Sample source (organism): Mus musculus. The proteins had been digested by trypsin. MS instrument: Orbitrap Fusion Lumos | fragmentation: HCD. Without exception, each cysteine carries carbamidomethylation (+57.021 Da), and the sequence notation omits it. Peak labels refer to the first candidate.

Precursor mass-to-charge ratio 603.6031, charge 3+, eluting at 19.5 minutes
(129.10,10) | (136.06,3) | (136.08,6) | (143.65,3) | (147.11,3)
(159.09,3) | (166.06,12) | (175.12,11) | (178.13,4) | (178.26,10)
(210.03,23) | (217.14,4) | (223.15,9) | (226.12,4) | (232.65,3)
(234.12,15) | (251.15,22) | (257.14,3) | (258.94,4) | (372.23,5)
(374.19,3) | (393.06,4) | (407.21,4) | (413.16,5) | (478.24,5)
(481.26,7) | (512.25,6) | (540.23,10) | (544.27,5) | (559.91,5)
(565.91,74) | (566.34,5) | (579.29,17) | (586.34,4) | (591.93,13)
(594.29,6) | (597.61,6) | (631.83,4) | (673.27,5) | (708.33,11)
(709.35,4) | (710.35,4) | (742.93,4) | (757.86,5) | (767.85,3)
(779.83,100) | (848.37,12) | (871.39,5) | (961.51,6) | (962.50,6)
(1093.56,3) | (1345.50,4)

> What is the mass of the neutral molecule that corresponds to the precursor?
That works out to 1807.787 Da: (m/z − 1.00728) × 3.

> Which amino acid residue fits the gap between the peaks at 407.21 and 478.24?
A gap of 71.03 fits alanine (A), residue mass 71.04.

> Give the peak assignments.
imm Y 136.08 | y1 175.12 | a2 223.15 | b2 251.15 | y3 407.21 | y4 478.24 | y14^3 565.91 | y5 579.29 | precursor-H2O^3 597.61 | y11^2 673.27 | y6 708.33 | y13^2 779.83 | y14^2 848.37 | y7 871.39

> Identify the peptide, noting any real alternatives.
LHGRPGCCYETAMTR
Est. probability: 99%